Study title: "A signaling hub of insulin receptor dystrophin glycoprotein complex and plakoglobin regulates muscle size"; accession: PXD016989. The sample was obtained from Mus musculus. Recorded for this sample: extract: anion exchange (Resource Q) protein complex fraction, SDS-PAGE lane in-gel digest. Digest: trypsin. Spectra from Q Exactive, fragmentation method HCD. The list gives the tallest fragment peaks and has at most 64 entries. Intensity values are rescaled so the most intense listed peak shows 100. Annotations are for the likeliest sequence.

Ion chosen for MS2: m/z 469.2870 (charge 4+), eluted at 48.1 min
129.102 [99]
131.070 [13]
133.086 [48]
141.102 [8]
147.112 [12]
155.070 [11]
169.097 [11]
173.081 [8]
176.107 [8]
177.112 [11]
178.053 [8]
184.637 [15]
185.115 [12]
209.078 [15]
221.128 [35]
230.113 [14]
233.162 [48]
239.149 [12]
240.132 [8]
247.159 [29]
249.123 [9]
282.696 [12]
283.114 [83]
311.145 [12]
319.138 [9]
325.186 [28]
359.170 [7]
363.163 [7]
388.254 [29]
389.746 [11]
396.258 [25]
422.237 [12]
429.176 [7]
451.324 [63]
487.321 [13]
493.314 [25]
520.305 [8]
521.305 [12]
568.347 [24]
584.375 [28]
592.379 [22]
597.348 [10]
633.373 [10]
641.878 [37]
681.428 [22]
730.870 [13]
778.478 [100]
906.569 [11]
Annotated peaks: 147.112 [y1], 388.254 [y4], 487.321 [y5], 584.375 [y6], 681.428 [y7], 778.478 [y8], 389.746 [y8++], 906.569 [y9], 568.347 [y11++], 641.878 [y12++], 396.258 [b4], 493.314 [b5], 247.159 [b5++], 592.379 [b6], 597.348 [b11++], 129.102 [y1-H2O], 633.373 [y12-NH3++], 141.102 [b3-H2O++], 325.186 [PVGA internal], 422.237 [PPVGA internal]
Call: VKAPPVFTQKPPPVGALK, 99%
Mass error: -0.0 ppm | Intensity explained: 52% | Bond coverage: 11 of 17 | Source protein: Titin (Ttn, A2ASS6) | Taxon: Mus musculus | Neutral mass: 1873.119 Da | Residues the ladder does not order: V1-P4, T8-Q9, G15-L17